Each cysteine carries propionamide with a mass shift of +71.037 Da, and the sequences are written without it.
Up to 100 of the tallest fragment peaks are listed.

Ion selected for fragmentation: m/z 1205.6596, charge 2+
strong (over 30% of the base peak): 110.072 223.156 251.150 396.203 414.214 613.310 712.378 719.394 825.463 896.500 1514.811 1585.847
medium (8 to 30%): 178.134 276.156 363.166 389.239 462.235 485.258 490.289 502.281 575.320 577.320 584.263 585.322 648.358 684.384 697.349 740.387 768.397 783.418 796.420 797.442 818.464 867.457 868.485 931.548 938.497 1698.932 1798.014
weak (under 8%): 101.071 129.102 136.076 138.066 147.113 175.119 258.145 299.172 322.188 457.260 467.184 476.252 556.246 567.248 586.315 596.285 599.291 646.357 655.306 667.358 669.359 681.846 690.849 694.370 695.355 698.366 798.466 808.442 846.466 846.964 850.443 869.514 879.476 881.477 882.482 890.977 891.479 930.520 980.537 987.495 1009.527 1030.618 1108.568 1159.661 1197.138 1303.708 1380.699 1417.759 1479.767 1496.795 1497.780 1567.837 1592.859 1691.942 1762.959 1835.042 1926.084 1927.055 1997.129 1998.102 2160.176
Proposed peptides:
1) HIYAQVIAPNGSEVLVAASTLEK (secure, 99%)
PTMs: none | Molecular formula: C108H176N28O34 | Calculated mass: 2409.2904 Da | Precursor error: +5.9 ppm | Intensity explained: 80% | Bonds covered: 20 of 22 | Order not fixed by the main ion series: H1-I2, G11-S12
Fragment annotation: 101.07 (Imm-Q), 110.07 (Imm-H), 129.10 (y1-H2O), 136.08 (Imm-Y), 147.11 (y1), 223.16 (a2), 251.15 (b2), 258.15 (y2-H2O), 276.16 (y2), 299.17 (internal-AQV), 363.17 (internal-YAQ), 389.24 (y3), 396.20 (b3-H2O), 414.21 (b3), 457.26 (a4), 462.24 (internal-YAQV), 476.25 (internal-IYAQ), 485.26 (b4), 490.29 (y4), 577.32 (y5), 596.29 (b5-NH3), 613.31 (b5), 648.36 (y6), 681.85 (b13-H2O 2+), 684.38 (a6), 690.85 (b13 2+), 694.37 (b6-H2O), 695.36 (b6-NH3), 712.38 (b6), 719.39 (y7), 740.39 (b14 2+), 808.44 (b7-NH3), 818.46 (y8), 825.46 (b7), 846.47 (b16 2+), 846.96 (b16 2+ M+1), 879.48 (b8-NH3), 896.50 (b8), 931.55 (y9), 1030.62 (y10), 1159.66 (y11), 1197.14 (parent-NH3 2+), 1303.71 (y13), 1380.70 (b13), 1417.76 (y14), 1479.77 (b14), 1496.80 (y15-H2O), 1497.78 (y15-NH3), 1514.81 (y15), 1567.84 (y16-H2O), 1585.85 (y16), 1592.86 (b15), 1691.94 (b16), 1698.93 (y17), 1762.96 (b17), 1798.01 (y18), 1926.08 (y19), 2160.18 (y21)

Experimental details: Peptides were produced with trypsin as the protease. Data were collected on Q Exactive.